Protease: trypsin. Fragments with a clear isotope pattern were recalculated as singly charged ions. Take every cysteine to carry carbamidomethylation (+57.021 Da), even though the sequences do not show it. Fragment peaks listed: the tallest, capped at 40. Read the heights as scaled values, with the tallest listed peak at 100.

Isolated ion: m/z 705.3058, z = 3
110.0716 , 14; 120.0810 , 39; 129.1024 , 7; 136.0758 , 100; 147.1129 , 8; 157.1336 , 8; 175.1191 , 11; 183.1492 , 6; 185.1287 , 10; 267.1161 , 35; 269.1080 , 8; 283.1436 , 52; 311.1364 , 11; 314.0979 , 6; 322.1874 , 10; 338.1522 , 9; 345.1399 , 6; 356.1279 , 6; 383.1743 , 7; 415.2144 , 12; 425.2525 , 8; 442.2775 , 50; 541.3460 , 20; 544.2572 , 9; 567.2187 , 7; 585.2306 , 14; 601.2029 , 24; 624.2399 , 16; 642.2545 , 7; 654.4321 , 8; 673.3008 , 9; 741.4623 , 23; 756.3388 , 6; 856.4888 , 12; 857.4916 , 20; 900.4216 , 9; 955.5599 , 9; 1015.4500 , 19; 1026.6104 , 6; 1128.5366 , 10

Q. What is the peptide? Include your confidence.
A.
* YFDSETNEIDNLEEHMK [99%]

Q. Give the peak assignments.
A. {"y1": 147.11, "y3": 415.21, "y4": 544.26, "y5": 673.30, "y7": 900.42, "y8": 1015.45, "y9": 1128.54, "b2": 311.14, "b5": 642.25, "y1-H2O": 129.10, "b5-H2O": 624.24, "a2": 283.14, "internal HM": 269.11, "internal ETN": 345.14, "immonium H": 110.07, "immonium F": 120.08, "immonium Y": 136.08}

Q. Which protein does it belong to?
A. SFRICE_005416 (SFRICE_005416, A0A2H1VZ38, Spodoptera frugiperda), residues 305 to 321; it is shared, with other genes numbering 1.

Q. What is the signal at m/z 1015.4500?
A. The peak at m/z 1015.4500 is assigned to y8, which represents the last 8 residues (DNLEEHMK), charge 1+.

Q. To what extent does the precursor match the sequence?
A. Error +0.5 ppm vs. calculated m/z 705.3055.